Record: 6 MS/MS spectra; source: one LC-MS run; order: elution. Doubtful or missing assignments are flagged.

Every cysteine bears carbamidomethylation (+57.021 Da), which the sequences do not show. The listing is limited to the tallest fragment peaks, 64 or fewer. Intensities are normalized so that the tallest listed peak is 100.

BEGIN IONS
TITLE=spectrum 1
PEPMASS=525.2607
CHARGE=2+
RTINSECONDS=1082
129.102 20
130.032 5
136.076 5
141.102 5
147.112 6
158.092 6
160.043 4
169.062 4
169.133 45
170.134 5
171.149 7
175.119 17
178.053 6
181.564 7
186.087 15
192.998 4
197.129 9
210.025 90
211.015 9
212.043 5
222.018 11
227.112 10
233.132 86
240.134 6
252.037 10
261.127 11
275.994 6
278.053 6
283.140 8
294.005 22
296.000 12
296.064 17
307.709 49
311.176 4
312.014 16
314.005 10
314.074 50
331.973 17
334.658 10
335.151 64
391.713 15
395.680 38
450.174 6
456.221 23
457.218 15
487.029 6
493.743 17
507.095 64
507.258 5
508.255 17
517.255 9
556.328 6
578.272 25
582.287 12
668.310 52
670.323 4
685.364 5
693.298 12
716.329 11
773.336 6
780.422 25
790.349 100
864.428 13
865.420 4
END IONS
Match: ANPVPDGHSR
Probability: 0.50
Labelled peaks:
* 158.09 = a(2)
* 169.06 = b(2)-NH3
* 175.12 = y(1)
* 186.09 = b(2)
* 283.14 = b(3)
* 334.66 = y(6) 2+
* 668.31 = y(6)
* 864.43 = y(8)
Probable co-eluting peptide: M(ox)LPDKDCR/2 at m/z 525.74, with b(2) 261.13, y(2) 335.15, y(3) 450.17, y(4) 578.27, y(5) 693.30, b(6) 716.33, y(6) 790.35

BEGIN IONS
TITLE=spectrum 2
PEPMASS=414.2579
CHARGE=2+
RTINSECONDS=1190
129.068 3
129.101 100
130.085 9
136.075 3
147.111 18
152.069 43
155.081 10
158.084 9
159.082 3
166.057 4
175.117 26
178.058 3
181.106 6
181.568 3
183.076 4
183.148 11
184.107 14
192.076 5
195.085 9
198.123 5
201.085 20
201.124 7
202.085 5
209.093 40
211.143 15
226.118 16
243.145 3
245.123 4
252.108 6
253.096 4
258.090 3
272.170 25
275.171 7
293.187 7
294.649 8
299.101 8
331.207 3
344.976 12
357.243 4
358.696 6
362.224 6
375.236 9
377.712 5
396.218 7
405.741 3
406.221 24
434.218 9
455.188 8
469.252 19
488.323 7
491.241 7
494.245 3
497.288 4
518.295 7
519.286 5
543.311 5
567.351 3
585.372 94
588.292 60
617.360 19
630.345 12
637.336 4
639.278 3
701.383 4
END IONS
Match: NKPLISR
Probability: 0.80
Labelled peaks:
* 175.12 = y(1)
* 226.12 = b(2)-NH3
* 243.15 = b(2)
* 245.12 = y(2)-NH3
* 275.17 = b(5)-NH3 2+
* 293.19 = y(5) 2+
* 357.24 = y(6) 2+
* 375.24 = y(3)
* 405.74 = precursor-NH3 2+
* 488.32 = y(4)
* 567.35 = y(5)-H2O
* 585.37 = y(5)

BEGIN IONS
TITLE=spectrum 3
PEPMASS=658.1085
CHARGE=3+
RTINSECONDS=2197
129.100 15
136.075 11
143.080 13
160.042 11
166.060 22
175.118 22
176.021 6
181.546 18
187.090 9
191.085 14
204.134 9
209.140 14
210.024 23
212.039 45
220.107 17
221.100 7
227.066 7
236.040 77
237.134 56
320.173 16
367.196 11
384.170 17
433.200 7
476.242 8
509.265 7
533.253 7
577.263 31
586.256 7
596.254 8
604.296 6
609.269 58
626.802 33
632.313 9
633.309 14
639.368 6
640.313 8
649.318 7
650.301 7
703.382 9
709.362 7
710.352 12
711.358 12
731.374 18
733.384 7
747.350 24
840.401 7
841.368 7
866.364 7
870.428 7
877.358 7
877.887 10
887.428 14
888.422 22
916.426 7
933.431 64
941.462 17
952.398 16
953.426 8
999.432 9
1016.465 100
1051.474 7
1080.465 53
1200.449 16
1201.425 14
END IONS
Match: none found

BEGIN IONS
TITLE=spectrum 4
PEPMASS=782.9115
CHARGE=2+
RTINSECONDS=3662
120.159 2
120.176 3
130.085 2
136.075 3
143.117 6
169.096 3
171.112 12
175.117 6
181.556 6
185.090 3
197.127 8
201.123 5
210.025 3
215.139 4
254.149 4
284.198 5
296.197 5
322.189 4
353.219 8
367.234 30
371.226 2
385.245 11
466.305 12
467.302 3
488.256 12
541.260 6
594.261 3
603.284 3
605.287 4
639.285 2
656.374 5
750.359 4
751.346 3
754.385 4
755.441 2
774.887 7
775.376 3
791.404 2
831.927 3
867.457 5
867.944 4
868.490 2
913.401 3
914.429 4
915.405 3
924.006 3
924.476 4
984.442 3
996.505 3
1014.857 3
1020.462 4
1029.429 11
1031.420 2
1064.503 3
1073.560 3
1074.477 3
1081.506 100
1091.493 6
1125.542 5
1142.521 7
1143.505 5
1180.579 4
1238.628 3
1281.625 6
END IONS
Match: no confident match

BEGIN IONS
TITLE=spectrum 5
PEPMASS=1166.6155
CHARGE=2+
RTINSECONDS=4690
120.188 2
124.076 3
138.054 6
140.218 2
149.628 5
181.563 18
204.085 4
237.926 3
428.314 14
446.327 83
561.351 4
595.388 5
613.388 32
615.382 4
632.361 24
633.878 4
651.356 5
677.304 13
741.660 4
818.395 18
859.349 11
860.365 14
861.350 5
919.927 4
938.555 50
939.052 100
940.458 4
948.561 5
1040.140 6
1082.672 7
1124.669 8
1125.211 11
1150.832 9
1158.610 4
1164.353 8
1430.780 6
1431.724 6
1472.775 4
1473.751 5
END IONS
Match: no reliable match

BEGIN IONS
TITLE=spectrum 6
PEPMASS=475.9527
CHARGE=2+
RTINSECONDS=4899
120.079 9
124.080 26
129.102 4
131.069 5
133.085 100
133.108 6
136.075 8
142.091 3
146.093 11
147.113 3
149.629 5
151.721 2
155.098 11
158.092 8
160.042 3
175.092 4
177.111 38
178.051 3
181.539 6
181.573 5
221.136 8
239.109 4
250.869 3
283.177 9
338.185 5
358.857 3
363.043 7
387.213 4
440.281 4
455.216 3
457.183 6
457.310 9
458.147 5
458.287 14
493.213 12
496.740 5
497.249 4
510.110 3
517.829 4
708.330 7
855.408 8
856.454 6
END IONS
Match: not identified

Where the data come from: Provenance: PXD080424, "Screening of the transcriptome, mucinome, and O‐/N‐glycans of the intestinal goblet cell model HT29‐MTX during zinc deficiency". Derived from Homo sapiens. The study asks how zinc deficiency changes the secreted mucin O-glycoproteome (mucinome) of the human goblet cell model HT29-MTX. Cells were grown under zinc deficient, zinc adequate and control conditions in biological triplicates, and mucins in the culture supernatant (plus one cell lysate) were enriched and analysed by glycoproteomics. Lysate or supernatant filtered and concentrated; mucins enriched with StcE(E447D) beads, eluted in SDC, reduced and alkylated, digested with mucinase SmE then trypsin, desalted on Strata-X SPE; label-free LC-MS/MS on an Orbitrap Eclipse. The proteins had been digested by trypsin. Instrument used: Orbitrap Eclipse. Fragmentation used: HCD.